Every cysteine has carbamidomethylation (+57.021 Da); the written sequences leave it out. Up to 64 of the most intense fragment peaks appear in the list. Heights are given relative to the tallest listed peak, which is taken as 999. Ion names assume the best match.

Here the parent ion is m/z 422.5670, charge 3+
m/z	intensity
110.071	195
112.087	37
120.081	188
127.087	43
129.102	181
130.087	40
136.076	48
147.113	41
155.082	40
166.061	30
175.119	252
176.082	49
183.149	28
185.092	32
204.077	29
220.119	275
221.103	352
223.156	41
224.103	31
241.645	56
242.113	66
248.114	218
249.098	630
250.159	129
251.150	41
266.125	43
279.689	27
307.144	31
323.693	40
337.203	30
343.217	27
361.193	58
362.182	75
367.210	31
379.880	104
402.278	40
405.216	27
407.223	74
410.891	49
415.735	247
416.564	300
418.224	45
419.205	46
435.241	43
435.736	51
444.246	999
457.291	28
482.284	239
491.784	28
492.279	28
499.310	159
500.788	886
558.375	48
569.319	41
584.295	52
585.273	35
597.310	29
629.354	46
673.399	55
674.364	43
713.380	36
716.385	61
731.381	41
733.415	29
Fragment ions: 175.12 = y_1; 499.31 = y_4; 250.16 = y_4^2; 323.69 = y_5^2; 733.42 = y_6; 367.21 = y_6^2; 415.74 = y_7^2; 444.25 = y_8^2; 500.79 = y_9^2; 569.32 = y_10^2; 379.88 = y_10^3; 266.13 = b_2; 482.28 = y_4-NH3; 241.65 = y_4-NH3^2; 629.35 = y_5-NH3; 716.39 = y_6-NH3; 407.22 = y_7-NH3^2; 435.24 = y_8-H2O^2; 435.74 = y_8-NH3^2; 491.78 = y_9-H2O^2; 492.28 = y_9-NH3^2; 248.11 = b_2-H2O; 249.10 = b_2-NH3; 362.18 = b_3-NH3; 418.22 = b_4-H2O; 419.21 = b_4-NH3; 416.56 = prec-H2O^3; 127.09 = int(GP-CO); 155.08 = int(GP); 185.09 = int(PS); 223.16 = int(HL-CO); 224.10 = int(GPS-H2O); 242.11 = int(GPS); 251.15 = int(HL); 110.07 = imm. H; 112.09 = imm. R-NH3; 120.08 = imm. F
Best candidate: QHLGPSFPARR, probability 99%
Modifications: none
Molecular formula: C56H88N20O14
Theoretical neutral mass: 1264.6789 Da
Error: +0.2 ppm
Intensity explained: 76%
Backbone bonds with an ion: 8 of 10
Neutral mass: 1264.679 Da

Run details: The sample: run type: standard. Fragmentation was done with HCD. These are synthetic peptides, not a digest.